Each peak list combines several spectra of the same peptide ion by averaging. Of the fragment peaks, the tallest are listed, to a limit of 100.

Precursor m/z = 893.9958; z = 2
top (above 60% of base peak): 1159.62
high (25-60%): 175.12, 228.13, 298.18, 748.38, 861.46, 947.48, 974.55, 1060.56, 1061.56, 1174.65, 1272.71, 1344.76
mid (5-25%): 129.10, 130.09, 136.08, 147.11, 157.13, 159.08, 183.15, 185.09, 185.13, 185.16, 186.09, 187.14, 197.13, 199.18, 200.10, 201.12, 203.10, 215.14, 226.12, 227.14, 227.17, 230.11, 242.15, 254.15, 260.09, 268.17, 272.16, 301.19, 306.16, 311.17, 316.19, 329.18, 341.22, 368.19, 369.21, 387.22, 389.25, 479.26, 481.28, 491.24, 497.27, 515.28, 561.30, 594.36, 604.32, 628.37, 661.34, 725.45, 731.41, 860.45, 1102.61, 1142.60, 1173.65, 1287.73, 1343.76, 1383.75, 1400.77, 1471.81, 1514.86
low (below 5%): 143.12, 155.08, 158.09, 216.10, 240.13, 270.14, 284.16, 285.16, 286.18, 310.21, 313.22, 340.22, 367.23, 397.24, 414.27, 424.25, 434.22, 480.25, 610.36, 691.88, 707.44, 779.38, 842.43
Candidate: TTLAQLGQLLSGLGQMR (very strong)
Modifications: none | Formula: C76H135N23O24S | Residues the ladder does not order: none
Ions assigned: y1 at 175.12; y2 at 306.16; y3 at 434.22; y4 at 491.24; y5 at 604.32; y6 at 661.34; y7 at 748.38; y8 at 861.46; y9 at 974.55; y10 at 1102.61; y11 at 1159.62; y12 at 1272.71; y13 at 1400.77; y14 at 1471.81; b2 at 203.10; b3 at 316.19; b4 at 387.22; b5 at 515.28; b6 at 628.37; y1-17 at 158.09; y9-17^2+ at 479.26; y11-17 at 1142.60; y13-17 at 1383.75; y13-18^2+ at 691.88; b2-18 at 185.09; b3-18 at 298.18; b4-18 at 369.21; b5-18 at 497.27; b6-18 at 610.36; int(LA-28) at 157.13; int(LA) at 185.13; int(GQ) at 186.09; int(TL-28) at 187.14; int(TL-18) at 197.13; int(LL-28) at 199.18; int(AQ) at 200.10; int(LS) at 201.12; int(TL) at 215.14; int(LL) at 227.17; int(GLG) at 228.13; int(QL) at 242.15; int(TLA-18) at 268.17; int(TLA) at 286.18

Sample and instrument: Sample: Escherichia coli. For these spectra the fragmentation method was HCD.